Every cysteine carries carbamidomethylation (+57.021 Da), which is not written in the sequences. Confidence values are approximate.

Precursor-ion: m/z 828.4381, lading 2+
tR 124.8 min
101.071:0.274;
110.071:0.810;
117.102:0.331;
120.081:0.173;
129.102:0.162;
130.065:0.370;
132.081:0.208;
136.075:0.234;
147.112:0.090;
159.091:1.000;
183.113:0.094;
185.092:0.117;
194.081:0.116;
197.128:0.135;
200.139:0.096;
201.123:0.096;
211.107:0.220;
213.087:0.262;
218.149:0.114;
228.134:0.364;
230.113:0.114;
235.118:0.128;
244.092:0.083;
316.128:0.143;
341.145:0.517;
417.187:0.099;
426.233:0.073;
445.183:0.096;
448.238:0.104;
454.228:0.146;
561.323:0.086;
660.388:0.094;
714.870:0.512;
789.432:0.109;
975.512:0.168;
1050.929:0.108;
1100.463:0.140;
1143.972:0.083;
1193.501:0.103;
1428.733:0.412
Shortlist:
#1 VQPDQLWEVLTEAK [99%]
Chemical formula: C75H118N18O24 | Precursor mass error: +3.0 ppm | Share of listed intensity explained: 60% | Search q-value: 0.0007 | Protein: Bm1892 (bma-ahsa-1, A0A0H5SAB9) | Species: Brugia malayi | Precursor neutral mass: 1654.862 Da
Matched peaks: [(147.112, "y(1)"), (218.149, "y(2)"), (448.238, "y(4)"), (561.323, "y(5)"), (660.388, "y(6)"), (789.432, "y(7)"), (975.512, "y(8)"), (1428.733, "y(12)"), (714.870, "y(12)^2"), (228.134, "b(2)"), (129.102, "y(1)-H2O"), (201.123, "y(2)-NH3"), (211.107, "b(2)-NH3"), (200.139, "a(2)"), (185.092, "int(PD-CO)"), (213.087, "int(PD)"), (244.092, "int(DQ)"), (316.128, "int(WE)"), (341.145, "int(QPD)"), (454.228, "int(PDQL)"), (101.071, "immonium Q"), (159.091, "immonium W")]

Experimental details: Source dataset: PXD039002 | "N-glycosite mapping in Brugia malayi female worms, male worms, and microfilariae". Sample origin: Brugia malayi. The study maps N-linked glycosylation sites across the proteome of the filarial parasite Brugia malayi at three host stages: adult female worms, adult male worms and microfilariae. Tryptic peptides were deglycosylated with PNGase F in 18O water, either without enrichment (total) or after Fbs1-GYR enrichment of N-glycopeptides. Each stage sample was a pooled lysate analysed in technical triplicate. Experimental condition: material: microfilariae; time: microfilariae; treatment: PNGase F deglycosylation in 18O water; extract: total tryptic peptides (no enrichment). Digestion: trypsin. Which instrument and fragmentation? Q Exactive and HCD.